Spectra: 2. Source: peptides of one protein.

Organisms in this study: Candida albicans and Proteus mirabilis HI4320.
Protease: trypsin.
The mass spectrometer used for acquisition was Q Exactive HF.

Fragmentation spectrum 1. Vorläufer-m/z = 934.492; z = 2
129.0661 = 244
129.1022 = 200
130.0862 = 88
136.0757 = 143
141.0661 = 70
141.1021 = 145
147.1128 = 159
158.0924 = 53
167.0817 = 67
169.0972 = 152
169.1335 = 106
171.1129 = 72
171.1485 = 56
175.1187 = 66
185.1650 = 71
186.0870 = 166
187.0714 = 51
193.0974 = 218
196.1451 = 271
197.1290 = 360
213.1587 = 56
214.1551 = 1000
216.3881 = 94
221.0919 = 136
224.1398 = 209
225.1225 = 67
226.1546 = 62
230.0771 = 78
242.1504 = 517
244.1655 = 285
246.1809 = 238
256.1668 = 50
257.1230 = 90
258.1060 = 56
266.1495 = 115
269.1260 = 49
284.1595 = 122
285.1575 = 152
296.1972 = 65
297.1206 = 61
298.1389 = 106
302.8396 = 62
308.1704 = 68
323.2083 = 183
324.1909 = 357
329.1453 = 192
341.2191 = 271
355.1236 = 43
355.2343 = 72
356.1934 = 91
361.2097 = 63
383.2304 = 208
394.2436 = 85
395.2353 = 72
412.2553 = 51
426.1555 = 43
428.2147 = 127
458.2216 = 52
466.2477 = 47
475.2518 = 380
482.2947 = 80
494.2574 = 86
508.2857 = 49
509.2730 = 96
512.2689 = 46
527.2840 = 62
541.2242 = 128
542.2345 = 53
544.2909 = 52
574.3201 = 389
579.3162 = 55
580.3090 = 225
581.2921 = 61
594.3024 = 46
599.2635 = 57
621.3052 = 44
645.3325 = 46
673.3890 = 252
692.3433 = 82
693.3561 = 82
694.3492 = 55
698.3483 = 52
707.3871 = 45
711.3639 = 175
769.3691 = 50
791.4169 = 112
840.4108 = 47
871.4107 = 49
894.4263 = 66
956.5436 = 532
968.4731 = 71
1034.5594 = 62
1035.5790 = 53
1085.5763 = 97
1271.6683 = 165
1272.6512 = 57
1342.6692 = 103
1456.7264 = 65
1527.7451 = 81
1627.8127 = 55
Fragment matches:
147.1128,y1 +K
246.1809,y2 +V
361.2097,y3 +D
475.2518,y4 +N
574.3201,y5 +V
673.3890,y6 +V
956.5436,y9 +PSV
1085.5763,y10 +E
1456.7264,y14
242.1504,b2 +QI
341.2191,b3 +V
412.2553,b4 +A
129.1022,y1-H2O
130.0862,y1-NH3
458.2216,y4-NH3
224.1398,b2-H2O
225.1225,b2-NH3
323.2083,b3-H2O
324.1909,b3-NH3
394.2436,b4-H2O
508.2857,b5-H2O
509.2730,b5-NH3
580.3090,b6-NH3
894.4263,b9-H2O
214.1551,a2
129.0661,internal-AG
158.0924,internal-AN-CO
171.1129,internal-VA
185.1650,internal-IV-CO
186.0870,internal-AN
187.0714,internal-GE
213.1587,internal-IV
230.0771,internal-ND
257.1230,internal-ANA
266.1495,internal-PSV-H2O
284.1595,internal-PSV
285.1575,internal-VAN
329.1453,internal-VND
356.1934,internal-VANA
383.2304,internal-PSVV
428.2147,internal-VVND
482.2947,internal-PSVVV
Best match: QIVANAGEEPSVVVNDVK - 0.99

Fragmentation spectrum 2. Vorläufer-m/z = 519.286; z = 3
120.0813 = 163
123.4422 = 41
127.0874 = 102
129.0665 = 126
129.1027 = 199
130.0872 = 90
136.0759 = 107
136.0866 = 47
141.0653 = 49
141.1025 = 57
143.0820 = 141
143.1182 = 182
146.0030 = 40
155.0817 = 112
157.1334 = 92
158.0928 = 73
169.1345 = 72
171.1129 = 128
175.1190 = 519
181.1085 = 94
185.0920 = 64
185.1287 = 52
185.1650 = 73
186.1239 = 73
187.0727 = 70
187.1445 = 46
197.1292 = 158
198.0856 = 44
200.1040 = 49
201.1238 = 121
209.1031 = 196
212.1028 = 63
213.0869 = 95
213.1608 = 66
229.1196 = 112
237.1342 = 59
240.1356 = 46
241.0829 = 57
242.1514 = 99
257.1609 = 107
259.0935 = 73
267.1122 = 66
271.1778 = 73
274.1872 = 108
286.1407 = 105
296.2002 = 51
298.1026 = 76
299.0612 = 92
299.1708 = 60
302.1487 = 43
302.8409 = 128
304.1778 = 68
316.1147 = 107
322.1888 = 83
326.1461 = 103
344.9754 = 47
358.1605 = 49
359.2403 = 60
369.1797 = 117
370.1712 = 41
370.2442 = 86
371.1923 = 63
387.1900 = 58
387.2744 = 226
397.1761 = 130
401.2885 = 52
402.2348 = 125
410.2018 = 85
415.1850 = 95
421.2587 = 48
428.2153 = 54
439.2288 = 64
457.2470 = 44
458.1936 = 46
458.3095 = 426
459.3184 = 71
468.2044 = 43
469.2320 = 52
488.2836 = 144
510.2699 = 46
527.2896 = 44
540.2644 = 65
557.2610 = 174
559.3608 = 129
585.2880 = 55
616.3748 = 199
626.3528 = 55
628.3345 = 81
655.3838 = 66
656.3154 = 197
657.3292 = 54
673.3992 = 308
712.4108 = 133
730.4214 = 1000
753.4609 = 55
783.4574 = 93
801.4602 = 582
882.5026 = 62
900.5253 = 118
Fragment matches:
175.1190,y1 +R
274.1872,y2 +V
387.2744,y3 +L
458.3095,y4 +A
559.3608,y5 +T
616.3748,y6 +G
673.3992,y7 +G
730.4214,y8 +G
801.4602,y9 +A
900.5253,y10 +V
143.0820,b2 +AA
242.1514,b3 +V
371.1923,b4 +E
557.2610,b6 +EG
158.0928,y1-NH3
257.1609,y2-NH3
370.2442,y3-NH3
271.1778,y5-H2O++
655.3838,y7-H2O
712.4108,y8-H2O
783.4574,y9-H2O
129.0665,internal-AG
143.1182,internal-AV-CO
157.1334,internal-AL-CO
171.1129,internal-AV
185.1287,internal-AL
185.1650,internal-LV-CO
187.0727,internal-EG
201.1238,internal-VE-CO
213.1608,internal-LV
229.1196,internal-VE
241.0829,internal-EE-H2O
259.0935,internal-EE
286.1407,internal-EGV
298.1026,internal-EEG-H2O
316.1147,internal-EEG
358.1605,internal-VEE
415.1850,internal-VEEG
Best match: AAVEEGVVAGGGTALVR - 0.99
Probably co-isolated: HAIVAITEHVC[Carbamidomethyl]DVHELAR, 4+, precursor 518.27. Ions: b2 209.1031, b3 322.1888, y3 359.2403, b4 421.2587, y4 488.2836

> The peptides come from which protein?
Chaperonin GroEL (groEL, B4EXE2, Proteus mirabilis).

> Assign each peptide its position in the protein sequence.
AAVEEGVVAGGGTALVR (405-421), QIVANAGEEPSVVVNDVK (453-470).

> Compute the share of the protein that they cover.
6% coverage, from 35 of 548 residues.